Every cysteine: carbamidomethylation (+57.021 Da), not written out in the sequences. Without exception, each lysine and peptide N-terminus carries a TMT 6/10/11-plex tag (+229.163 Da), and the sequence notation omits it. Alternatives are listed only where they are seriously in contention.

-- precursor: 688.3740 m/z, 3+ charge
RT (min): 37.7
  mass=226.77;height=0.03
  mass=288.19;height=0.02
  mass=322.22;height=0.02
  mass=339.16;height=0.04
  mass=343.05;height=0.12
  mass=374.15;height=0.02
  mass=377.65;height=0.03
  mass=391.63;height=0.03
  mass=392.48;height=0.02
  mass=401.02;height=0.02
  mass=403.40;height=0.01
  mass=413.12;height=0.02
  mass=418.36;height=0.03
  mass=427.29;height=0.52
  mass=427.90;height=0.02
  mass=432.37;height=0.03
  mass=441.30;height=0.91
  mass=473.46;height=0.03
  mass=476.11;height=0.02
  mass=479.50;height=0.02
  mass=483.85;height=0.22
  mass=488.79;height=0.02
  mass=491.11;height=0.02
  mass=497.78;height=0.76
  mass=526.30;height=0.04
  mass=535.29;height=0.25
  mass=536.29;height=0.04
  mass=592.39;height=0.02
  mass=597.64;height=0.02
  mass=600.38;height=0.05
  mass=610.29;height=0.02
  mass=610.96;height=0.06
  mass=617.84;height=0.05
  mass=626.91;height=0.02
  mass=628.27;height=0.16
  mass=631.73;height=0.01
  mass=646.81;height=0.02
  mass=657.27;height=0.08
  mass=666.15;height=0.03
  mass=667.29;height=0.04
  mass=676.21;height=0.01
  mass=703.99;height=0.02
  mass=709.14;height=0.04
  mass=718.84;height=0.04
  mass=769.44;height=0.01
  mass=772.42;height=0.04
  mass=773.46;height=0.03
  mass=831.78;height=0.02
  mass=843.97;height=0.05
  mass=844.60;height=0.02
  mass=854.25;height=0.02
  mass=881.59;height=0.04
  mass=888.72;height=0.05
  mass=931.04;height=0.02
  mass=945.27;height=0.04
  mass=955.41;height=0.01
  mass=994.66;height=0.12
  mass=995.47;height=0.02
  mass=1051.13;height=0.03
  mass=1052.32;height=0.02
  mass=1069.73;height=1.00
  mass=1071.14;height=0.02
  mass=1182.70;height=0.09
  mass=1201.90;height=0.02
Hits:
- SSSHGPVLPEADQQILR (confidence 0.99)
Modified residues: only the fixed ones
Formula: C86[13C]4H148N25[15N]O29
Backbone bonds with an ion: 9 of 16
Neutral mass: 2062.100 Da
Residues the ladder does not order: S1-H4, P6-V7, P9-E10, Q13-I15
Marked peaks:
  mass=226.77;height=0.03 = n/a
  mass=288.19;height=0.02 = n/a
  mass=322.22;height=0.02 = n/a
  mass=339.16;height=0.04 = n/a
  mass=343.05;height=0.12 = b5++
  mass=374.15;height=0.02 = n/a
  mass=377.65;height=0.03 = n/a
  mass=391.63;height=0.03 = n/a
  mass=392.48;height=0.02 = n/a
  mass=401.02;height=0.02 = n/a
  mass=403.40;height=0.01 = n/a
  mass=413.12;height=0.02 = n/a
  mass=418.36;height=0.03 = n/a
  mass=427.29;height=0.52 = n/a
  mass=427.90;height=0.02 = n/a
  mass=432.37;height=0.03 = n/a
  mass=441.30;height=0.91 = b7++
  mass=473.46;height=0.03 = b3-H2O
  mass=476.11;height=0.02 = n/a
  mass=479.50;height=0.02 = n/a
  mass=483.85;height=0.22 = n/a
  mass=488.79;height=0.02 = n/a
  mass=491.11;height=0.02 = n/a
  mass=497.78;height=0.76 = b8++
  mass=526.30;height=0.04 = n/a
  mass=535.29;height=0.25 = y9++
  mass=536.29;height=0.04 = n/a
  mass=592.39;height=0.02 = n/a
  mass=597.64;height=0.02 = n/a
  mass=600.38;height=0.05 = a4
  mass=610.29;height=0.02 = n/a
  mass=610.96;height=0.06 = b10++
  mass=617.84;height=0.05 = n/a
  mass=626.91;height=0.02 = n/a
  mass=628.27;height=0.16 = b4
  mass=631.73;height=0.01 = n/a
  mass=646.81;height=0.02 = n/a
  mass=657.27;height=0.08 = n/a
  mass=666.15;height=0.03 = n/a
  mass=667.29;height=0.04 = n/a
  mass=676.21;height=0.01 = n/a
  mass=703.99;height=0.02 = b12++
  mass=709.14;height=0.04 = n/a
  mass=718.84;height=0.04 = n/a
  mass=769.44;height=0.01 = n/a
  mass=772.42;height=0.04 = y6
  mass=773.46;height=0.03 = n/a
  mass=831.78;height=0.02 = n/a
  mass=843.97;height=0.05 = n/a
  mass=844.60;height=0.02 = n/a
  mass=854.25;height=0.02 = n/a
  mass=881.59;height=0.04 = b7
  mass=888.72;height=0.05 = b15++
  mass=931.04;height=0.02 = n/a
  mass=945.27;height=0.04 = b16++
  mass=955.41;height=0.01 = n/a
  mass=994.66;height=0.12 = b8
  mass=995.47;height=0.02 = b8 iso1
  mass=1051.13;height=0.03 = n/a
  mass=1052.32;height=0.02 = n/a
  mass=1069.73;height=1.00 = y9
  mass=1071.14;height=0.02 = n/a
  mass=1182.70;height=0.09 = y10
  mass=1201.90;height=0.02 = n/a

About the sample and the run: Species listed for the study: Homo sapiens and Mus musculus. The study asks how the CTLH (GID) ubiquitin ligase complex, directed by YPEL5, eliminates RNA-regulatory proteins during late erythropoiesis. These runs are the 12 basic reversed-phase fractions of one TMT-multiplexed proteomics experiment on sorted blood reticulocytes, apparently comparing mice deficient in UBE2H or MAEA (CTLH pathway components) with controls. Sample details: material: sorted blood reticulocytes; method: TMT multiplexed, SPS-MS3 with FAIMS; fraction: BPRP fraction 10. Enzymatic digestion was performed using trypsin. Fragmentation | CID. Low-resolution MS/MS; allow 0.5 m/z on fragment masses.